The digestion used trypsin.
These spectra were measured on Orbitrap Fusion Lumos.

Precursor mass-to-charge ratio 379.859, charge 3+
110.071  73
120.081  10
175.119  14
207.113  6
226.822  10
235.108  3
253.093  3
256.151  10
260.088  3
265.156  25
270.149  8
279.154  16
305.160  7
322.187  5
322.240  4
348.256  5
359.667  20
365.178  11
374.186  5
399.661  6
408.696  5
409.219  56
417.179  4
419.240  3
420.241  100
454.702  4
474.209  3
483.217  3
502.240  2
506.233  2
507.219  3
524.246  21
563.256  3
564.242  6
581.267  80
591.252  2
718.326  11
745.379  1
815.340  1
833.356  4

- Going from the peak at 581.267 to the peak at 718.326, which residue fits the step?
  The two peaks differ by 137.059; this matches histidine (H), residue mass 137.059.

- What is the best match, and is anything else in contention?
  [+304.2071]-DHGDSFR - 0.99

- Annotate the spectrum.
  [(110.071, "H immonium"), (120.081, "F immonium"), (175.119, "y1"), (207.113, "int. SF-CO"), (235.108, "int. SF"), (260.088, "int. GDS"), (270.149, "b2-H2O^2"), (279.154, "b2^2"), (305.160, "y2-NH3"), (322.187, "y2"), (359.667, "y6^2"), (365.178, "b4^2"), (374.186, "precursor-NH3^3"), (408.696, "b5^2"), (409.219, "y3"), (420.241, "b1"), (506.233, "y4-H2O"), (507.219, "y4-NH3"), (524.246, "y4"), (563.256, "y5-H2O"), (564.242, "y5-NH3"), (581.267, "y5"), (718.326, "y6")]

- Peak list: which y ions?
  y1, y2, y3, y4, y5 and y6.

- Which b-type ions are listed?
  b1, b2, b4 and b5.

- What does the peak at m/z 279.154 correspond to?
  mz=279.154; ion=b2^2; description=the first 2 residues (DH), charge 2+

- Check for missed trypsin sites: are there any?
  There are none.